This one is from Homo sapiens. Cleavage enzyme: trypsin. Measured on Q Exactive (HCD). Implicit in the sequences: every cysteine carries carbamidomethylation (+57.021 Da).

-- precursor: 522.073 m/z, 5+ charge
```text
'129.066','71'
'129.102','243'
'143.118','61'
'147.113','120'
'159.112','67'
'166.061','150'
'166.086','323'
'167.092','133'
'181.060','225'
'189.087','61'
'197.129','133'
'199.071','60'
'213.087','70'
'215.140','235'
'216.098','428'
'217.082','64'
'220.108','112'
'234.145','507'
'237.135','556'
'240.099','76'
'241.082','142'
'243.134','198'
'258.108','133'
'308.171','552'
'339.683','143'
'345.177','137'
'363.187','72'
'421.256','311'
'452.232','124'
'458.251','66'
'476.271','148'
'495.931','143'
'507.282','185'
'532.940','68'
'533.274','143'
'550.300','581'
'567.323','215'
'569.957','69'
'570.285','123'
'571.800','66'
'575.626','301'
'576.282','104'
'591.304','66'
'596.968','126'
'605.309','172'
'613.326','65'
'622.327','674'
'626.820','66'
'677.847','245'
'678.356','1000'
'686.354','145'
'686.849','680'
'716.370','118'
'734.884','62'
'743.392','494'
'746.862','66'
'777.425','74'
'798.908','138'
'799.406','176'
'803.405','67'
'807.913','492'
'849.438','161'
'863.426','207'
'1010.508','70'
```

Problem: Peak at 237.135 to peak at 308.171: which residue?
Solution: Delta = 71.036; match: alanine (A) (residue mass 71.037).

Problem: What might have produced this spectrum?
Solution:
#1 VHALEQVSQELETQ[Deamidated]LRMHLESK, probability 98%

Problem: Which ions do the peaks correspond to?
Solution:
- 129.102: y(1)-H2O
- 147.113: y(1)
- 189.087: ES-CO internal
- 199.071: ES-H2O internal
- 215.140: LE-CO internal
- 216.098: SQ internal
- 217.082: ES internal
- 234.145: y(2)
- 237.135: b(2)
- 240.099: EQ-H2O internal
- 243.134: LE internal
- 258.108: EQ internal
- 308.171: b(3)
- 339.683: b(6)++
- 345.177: y(3)-H2O
- 363.187: y(3)
- 421.256: b(4)
- 476.271: y(4)
- 495.931: y(12)+++
- 507.282: y(8)++
- 550.300: b(5)
- 571.800: y(9)++
- 613.326: y(5)
- 622.327: y(10)++
- 677.847: y(11)-H2O++
- 678.356: b(6)
- 686.354: y(17)+++
- 686.849: y(11)++
- 734.884: y(12)-NH3++
- 743.392: y(12)++
- 777.425: b(7)
- 798.908: y(13)-H2O++
- 799.406: y(13)-NH3++
- 807.913: y(13)++
- 863.426: y(14)-NH3++